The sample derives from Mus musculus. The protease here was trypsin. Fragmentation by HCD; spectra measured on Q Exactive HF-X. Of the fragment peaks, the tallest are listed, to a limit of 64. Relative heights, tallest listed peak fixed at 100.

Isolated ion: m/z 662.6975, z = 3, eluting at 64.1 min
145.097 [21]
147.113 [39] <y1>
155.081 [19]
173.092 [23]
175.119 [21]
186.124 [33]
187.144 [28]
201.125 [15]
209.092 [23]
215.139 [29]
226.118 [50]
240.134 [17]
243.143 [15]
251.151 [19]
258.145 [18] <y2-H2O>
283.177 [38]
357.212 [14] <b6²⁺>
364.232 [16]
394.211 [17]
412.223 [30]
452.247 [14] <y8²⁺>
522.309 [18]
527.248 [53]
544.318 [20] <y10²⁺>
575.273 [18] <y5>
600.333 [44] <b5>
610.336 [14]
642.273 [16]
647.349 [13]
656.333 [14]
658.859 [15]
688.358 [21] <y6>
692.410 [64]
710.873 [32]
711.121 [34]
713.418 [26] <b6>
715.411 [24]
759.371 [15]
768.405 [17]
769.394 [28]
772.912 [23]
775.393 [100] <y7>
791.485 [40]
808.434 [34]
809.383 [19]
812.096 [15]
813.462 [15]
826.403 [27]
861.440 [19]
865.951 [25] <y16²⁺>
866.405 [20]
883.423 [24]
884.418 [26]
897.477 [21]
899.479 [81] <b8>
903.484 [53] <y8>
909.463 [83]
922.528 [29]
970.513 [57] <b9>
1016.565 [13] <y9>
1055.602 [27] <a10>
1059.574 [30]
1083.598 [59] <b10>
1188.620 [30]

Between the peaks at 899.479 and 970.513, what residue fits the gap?
The gap equals 71.034 and corresponds to alanine (A), which has a residue mass of 71.037.

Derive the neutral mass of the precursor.
That works out to 1985.071 Da: (m/z − 1.00728) × 3.

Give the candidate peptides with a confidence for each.
VRMNVLADALKSINNAEK (confident, 99%)

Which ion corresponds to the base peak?
The peak at m/z 775.393 is assigned to y7, which represents the last 7 residues (SINNAEK), charge 1+.

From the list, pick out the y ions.
y1, y5, y6, y7, y8, y9, y10 and y16.